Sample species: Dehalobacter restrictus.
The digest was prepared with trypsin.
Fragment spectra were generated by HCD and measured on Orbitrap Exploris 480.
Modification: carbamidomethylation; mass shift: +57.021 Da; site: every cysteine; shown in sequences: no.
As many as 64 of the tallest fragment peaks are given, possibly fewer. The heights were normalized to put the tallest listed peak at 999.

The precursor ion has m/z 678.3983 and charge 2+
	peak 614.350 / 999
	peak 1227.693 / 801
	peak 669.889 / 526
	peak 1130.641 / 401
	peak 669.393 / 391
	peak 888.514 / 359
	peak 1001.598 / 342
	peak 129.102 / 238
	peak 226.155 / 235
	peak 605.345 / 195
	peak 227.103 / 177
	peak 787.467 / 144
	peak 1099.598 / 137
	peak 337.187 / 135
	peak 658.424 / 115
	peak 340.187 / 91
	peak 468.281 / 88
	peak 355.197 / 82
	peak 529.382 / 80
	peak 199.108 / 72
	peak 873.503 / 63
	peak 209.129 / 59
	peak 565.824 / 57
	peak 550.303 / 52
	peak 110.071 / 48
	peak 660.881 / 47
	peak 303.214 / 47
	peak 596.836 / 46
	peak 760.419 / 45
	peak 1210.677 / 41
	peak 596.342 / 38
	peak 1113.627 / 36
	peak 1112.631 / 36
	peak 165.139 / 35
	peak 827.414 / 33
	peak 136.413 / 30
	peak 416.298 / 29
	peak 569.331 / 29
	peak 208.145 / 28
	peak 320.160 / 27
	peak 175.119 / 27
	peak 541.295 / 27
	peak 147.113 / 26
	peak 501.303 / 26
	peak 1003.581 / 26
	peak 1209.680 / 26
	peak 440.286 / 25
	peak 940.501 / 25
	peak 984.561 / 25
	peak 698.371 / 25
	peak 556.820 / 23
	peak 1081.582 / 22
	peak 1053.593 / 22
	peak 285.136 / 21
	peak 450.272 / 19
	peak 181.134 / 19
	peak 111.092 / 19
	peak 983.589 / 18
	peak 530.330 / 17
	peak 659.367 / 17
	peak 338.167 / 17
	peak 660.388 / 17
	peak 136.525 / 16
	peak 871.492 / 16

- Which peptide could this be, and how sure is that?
  KPELTEELIRK (99%)

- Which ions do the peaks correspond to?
  y1 (147.11), y2 (303.21), y3 (416.30), y4 (529.38), y5 (658.42), y6 (787.47), y7 (888.51), y8 (1001.60), y8^2 (501.30), y9 (1130.64), y9^2 (565.82), y10 (1227.69), y10^2 (614.35), b2 (226.16), b3 (355.20), b4 (468.28), b5 (569.33), b6 (698.37), b7 (827.41), b8 (940.50), b10 (1209.68), b10^2 (605.35), y1-H2O (129.10), y7-NH3 (871.49), y8-H2O (983.59), y9-H2O (1112.63), y9-H2O^2 (556.82), y10-NH3 (1210.68), b2-H2O (208.15), b2-NH3 (209.13), b3-H2O (337.19), b3-NH3 (338.17), b4-H2O (450.27), b10-H2O^2 (596.34), b10-NH3^2 (596.84), a4 (440.29), precursor-H2O^2 (669.39), precursor-NH3^2 (669.89), internal-PE-CO (199.11), internal-PE (227.10), internal-PEL (340.19), y9-H2O isotope (1113.63)

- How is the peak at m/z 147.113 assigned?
  That peak, m/z 147.113, is y1: the last residue (K), charge 1+.